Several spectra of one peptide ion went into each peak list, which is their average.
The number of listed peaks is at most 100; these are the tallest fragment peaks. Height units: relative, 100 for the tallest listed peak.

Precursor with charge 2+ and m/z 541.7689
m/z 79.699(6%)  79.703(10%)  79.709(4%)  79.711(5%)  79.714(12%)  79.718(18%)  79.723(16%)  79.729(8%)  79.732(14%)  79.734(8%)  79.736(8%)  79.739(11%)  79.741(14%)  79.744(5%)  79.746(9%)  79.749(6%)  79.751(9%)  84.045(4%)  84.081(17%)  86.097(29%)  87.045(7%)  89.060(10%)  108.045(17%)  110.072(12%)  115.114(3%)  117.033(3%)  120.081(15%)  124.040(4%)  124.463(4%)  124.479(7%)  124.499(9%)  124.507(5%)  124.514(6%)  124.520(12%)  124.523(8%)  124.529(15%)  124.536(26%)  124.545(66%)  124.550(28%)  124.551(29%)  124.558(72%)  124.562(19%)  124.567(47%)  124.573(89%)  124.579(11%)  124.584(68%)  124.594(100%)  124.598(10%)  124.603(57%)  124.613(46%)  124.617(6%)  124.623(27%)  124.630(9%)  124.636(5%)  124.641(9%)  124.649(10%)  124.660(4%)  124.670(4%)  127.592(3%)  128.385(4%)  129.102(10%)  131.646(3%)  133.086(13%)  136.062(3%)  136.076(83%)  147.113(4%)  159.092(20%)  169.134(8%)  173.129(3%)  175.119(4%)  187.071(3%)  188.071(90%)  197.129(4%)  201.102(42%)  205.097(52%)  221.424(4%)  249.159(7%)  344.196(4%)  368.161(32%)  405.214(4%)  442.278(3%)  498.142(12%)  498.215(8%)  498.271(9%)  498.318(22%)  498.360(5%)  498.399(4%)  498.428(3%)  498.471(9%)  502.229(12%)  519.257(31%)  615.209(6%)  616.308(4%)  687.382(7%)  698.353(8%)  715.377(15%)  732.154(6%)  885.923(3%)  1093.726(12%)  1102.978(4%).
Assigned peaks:
  205.097 y1+
  368.161 y2+
  405.214 b3+
  519.257 b4+
  616.308 b5+
  715.377 b6+
  502.229 b4-NH3+
  698.353 b6-NH3+
  687.382 a6+
  84.045 immonium E-H2O
  84.081 immonium K-NH3
  120.081 immonium F
  136.076 immonium Y
  159.092 immonium W
Interpretation: KFENPVYW, 99%
Elemental formula: C54H71N11O13 | Calculated mass: 1081.5233 Da | Bonds covered: 5 of 7 | Protein match: Asparagine--tRNA ligase (asnS, P0A8M0) | Location: 326-333

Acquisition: Source species: Escherichia coli. How were the ions fragmented? By HCD.